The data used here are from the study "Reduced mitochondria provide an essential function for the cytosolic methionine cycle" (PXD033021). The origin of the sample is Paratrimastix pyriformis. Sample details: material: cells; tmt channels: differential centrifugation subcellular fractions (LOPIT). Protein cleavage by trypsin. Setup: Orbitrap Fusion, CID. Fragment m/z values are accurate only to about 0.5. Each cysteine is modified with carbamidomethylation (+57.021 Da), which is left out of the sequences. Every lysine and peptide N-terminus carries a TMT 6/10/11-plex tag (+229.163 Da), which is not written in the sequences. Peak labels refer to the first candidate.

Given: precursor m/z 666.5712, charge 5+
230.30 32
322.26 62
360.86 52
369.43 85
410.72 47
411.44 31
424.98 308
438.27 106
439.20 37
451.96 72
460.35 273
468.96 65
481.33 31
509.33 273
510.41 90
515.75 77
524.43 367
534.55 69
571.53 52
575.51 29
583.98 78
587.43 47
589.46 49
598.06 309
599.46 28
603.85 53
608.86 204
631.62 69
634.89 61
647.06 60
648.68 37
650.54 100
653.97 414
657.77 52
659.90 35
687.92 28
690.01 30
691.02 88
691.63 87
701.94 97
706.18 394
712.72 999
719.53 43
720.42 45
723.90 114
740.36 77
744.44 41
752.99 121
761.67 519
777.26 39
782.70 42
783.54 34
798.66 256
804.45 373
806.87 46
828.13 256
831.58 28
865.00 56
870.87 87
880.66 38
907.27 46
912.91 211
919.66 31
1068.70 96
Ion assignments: 712.72 y14³⁺ | 761.67 y15³⁺ | 804.45 y16³⁺ | 524.43 b8²⁺ | 598.06 b9²⁺ or y4 | 424.98 b6²⁺ | 460.35 b7²⁺ | 509.33 b3 | 828.13 y17³⁺ | 912.91 y11²⁺ | 608.86 y11³⁺ | 438.27 b2 | 510.41 b3 13C | 870.87 y18³⁺ | 322.26 y2 | 720.42 b5 | 439.20 b2 13C | 481.33 a3 | 919.66 b7
Match: AHAPNQAQFPTIPYKPKPGM(ox)EFR - 0.98
Calculated mass: 3327.8159 Da | Share of listed intensity explained: 57% | Backbone bonds with an ion: 9 of 22 | From protein: Pyruvate:ferredoxin oxidoreductase (PAPYR_12211, A0ABQ8U3W5) | Residues: 1433-1455 | Observed mass: 3327.820 Da